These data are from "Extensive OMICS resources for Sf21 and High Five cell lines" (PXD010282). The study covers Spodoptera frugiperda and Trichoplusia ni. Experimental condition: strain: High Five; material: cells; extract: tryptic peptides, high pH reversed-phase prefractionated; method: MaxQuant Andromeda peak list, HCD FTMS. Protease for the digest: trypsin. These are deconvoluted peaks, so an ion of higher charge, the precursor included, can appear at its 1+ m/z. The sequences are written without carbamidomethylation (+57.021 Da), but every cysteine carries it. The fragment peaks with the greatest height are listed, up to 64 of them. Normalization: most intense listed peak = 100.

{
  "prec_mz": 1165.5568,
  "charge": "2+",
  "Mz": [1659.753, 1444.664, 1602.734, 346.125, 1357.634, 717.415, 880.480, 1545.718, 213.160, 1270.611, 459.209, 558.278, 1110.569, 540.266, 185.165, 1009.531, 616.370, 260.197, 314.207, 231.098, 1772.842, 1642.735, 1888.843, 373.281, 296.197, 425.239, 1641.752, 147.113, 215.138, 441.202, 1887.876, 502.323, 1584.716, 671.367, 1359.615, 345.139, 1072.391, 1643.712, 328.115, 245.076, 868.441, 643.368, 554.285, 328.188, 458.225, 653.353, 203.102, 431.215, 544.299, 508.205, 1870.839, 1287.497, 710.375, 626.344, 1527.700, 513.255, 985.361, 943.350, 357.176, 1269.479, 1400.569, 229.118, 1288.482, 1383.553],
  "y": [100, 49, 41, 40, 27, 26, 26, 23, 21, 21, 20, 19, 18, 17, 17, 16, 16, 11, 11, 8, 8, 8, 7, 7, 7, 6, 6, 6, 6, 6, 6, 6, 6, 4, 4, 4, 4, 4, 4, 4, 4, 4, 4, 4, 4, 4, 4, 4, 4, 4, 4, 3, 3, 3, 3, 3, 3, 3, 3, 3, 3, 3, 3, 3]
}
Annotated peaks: 147.113 y1, 260.197 y2, 373.281 y3, 502.323 y4, 616.370 y5, 717.415 y6, 880.480 y7, 1009.531 y8, 1110.569 y9, 1270.611 y10, 1357.634 y11, 1444.664 y12, 1545.718 y13, 1602.734 y14, 1659.753 y15, 1772.842 y16, 1887.876 y17, 213.160 b2, 314.207 b3, 558.278 b5, 671.367 b6, 1527.700 y13-H2O, 1584.716 y14-H2O, 1641.752 y15-H2O, 1642.735 y15-NH3, 1870.839 y17-NH3, 296.197 b3-H2O, 425.239 b4-H2O, 540.266 b5-H2O, 653.353 b6-H2O, 710.375 b7-H2O, 868.441 b9-H2O, 185.165 a2, 643.368 a6, 203.102 int TE-CO, 215.138 int LT, 229.118 int DL, 231.098 int TE, 245.076 int ED, 328.115 int TED-H2O, 345.139 int TNE, 346.125 int TED, 357.176 int NEI, 458.225 int TNEI, 459.209 int LTED, 508.205 int EYTN
Candidates:
  VLTEDLGGTSSCTEYTNEIIK (confidence 0.99)
Mods: only the fixed ones | Molecular formula: C98H160N24O39S | Theoretical neutral mass: 2329.0995 Da | Share of listed intensity explained: 91% | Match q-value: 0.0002 | Observed mass: 2329.099 Da